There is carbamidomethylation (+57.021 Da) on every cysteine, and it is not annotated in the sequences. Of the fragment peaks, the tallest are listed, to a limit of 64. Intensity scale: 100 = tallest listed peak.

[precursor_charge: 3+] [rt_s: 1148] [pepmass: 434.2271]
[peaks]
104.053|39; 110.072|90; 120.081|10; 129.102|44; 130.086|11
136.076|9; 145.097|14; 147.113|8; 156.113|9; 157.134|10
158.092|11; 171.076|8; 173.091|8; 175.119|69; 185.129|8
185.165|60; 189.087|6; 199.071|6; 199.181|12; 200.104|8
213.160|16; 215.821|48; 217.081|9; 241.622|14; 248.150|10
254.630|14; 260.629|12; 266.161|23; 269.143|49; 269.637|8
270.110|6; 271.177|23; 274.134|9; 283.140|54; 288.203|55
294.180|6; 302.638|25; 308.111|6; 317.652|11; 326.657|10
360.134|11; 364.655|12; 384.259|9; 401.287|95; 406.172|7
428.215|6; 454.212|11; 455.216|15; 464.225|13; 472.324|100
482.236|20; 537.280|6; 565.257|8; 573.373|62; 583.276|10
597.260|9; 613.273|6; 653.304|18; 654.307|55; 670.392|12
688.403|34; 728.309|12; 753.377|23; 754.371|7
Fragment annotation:
175.12,y1 +R
288.20,y2 +I
401.29,y3 +L
472.32,y4 +A
573.37,y5 +T
688.40,y6 +D
266.16,b2 +HK
482.24,b4 +TD
241.62,b4++
613.27,b5 +M
728.31,b6 +D
364.66,b6++
158.09,y1-NH3
271.18,y2-NH3
384.26,y3-NH3
670.39,y6-H2O
248.15,b2-H2O
464.23,b4-H2O
406.17,b7-H2O++
145.10,int. TA-CO
157.13,int. AL-CO
173.09,int. TA
185.13,int. AL
189.09,int. TD-CO
199.07,int. TD-H2O
217.08,int. TD
104.05,imm M
110.07,imm H
Match: HKTDMDTALIR
Probability correct: 0.99
Modified residues: none
Elemental formula: C54H93N17O18S
Matched intensity: 55%
Backbone bonds with an ion: 8 of 10
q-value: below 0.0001
Protein: T complex protein 1 subunit zeta (EmuJ_000140900, A0A077RCZ4)
Protein positions: 201-211
Species: Echinococcus multilocularis

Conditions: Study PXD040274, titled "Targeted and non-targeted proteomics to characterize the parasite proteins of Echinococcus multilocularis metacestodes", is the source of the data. Species sampled: Echinococcus multilocularis. The sample: material: metacestode vesicle tissue; method: nanoLC C18, Q Exactive, data-dependent label-free. Proteins were digested with trypsin. Spectra were acquired by HCD fragmentation.